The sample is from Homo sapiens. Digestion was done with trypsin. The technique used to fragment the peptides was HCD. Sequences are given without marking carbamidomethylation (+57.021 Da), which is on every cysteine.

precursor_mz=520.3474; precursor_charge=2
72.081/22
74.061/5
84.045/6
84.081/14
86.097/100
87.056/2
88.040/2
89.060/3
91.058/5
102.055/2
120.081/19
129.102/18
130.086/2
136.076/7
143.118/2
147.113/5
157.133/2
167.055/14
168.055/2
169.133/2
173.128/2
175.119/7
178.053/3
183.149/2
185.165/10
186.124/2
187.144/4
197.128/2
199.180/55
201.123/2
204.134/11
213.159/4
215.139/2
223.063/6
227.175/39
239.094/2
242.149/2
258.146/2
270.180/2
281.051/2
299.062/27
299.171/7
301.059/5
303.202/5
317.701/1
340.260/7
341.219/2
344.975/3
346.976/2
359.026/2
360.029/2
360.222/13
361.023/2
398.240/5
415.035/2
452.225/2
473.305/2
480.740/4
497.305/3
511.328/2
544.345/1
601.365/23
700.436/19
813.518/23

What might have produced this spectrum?
  LIIVGAIGVGK (confident, 99%)

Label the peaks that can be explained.
  86.097 imm. L/I
  199.180 a2
  227.175 b2
  601.365 y7
  813.518 y9
  72.081 imm. V
  700.436 y8
  129.102 y1-H2O
  84.081 imm. K-NH3
  360.222 y4
  204.134 y2
  185.165 internal IV-CO
  340.260 b3
  299.171 internal GAIG
  147.113 y1
  303.202 y3
  213.159 internal IV
  473.305 y5
  341.219 internal IVGA
  186.124 y2-H2O
  270.180 internal IVG
  242.149 internal GAI
  130.086 y1-NH3
  544.345 y6